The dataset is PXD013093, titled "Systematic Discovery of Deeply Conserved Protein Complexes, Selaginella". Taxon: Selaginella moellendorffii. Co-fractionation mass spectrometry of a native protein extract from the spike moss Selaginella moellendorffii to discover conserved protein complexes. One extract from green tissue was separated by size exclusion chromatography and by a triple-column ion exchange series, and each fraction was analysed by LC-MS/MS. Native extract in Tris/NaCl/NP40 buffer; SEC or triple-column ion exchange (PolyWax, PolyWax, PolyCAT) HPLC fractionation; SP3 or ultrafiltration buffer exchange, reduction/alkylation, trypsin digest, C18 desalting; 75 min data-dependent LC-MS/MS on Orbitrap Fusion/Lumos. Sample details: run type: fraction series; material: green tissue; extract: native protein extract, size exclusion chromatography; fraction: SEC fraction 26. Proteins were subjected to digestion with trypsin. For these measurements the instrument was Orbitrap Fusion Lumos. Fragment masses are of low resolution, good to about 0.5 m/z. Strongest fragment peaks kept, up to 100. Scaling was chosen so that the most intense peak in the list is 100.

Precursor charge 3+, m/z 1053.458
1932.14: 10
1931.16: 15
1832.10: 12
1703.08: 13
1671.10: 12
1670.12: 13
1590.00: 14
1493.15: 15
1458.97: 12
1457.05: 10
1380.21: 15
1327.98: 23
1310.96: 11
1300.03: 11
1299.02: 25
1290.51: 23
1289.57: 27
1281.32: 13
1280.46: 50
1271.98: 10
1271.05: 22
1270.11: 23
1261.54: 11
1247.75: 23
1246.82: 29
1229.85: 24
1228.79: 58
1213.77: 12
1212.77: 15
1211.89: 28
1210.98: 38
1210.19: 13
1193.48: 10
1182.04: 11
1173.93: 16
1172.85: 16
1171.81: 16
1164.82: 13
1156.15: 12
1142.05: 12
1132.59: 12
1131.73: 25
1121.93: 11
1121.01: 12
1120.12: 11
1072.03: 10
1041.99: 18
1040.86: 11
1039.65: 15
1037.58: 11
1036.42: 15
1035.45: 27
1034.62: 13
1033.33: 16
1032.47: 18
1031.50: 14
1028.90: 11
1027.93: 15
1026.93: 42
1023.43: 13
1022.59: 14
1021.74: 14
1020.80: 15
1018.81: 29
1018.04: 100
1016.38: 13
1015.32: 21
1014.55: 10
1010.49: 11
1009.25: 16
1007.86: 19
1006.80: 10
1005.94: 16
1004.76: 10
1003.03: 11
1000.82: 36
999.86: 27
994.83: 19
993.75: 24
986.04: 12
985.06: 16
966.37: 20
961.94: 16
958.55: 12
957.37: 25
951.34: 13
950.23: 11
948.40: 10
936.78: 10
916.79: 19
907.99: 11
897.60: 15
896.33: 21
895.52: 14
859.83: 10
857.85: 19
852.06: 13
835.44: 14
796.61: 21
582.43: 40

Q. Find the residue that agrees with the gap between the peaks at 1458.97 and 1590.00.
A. Subtraction gives 131.03, which matches the residue mass of methionine (M) (131.04).

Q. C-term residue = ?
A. Residue: arginine (R).

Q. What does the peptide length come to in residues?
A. 29 residues in total.

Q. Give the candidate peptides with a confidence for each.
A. WASFAGPGGWNDPDMLEVGNGGM(+15.99)TIDEYR
Assignment confidence: confident, 99%
Other contenders: nothing close

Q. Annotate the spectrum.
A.
y4: 582.43
y6: 796.61
y8: 1000.82
y10: 1171.81
y11: 1228.79
y12: 1327.98
y13: 1457.05
y20^2: 1164.82
y21^2: 1193.48
y24^2: 1299.02
b11: 1131.73
b12: 1246.82
b14: 1458.97
b15: 1590.00
b16: 1703.08
b16^2: 852.06
b17: 1832.10
b17^2: 916.79
b18: 1931.16
b18^2: 966.37
y9-H2O: 1039.65
b25-H2O^2: 1280.46
y17^2 or b18-H2O^2: 957.37
b11 iso1: 1132.59
y11 iso1: 1229.85
b12 iso1: 1247.75
b18 iso1: 1932.14

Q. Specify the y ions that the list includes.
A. y4, y6, y8, y10, y11, y12, y13, y20, y21 and y24.

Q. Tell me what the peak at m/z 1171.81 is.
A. The ion y10 gives the peak at m/z 1171.81; it corresponds to the last 10 residues (NGGMTIDEYR), charge 1+.

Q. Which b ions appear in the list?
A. b11, b12, b14, b15, b16, b17 and b18.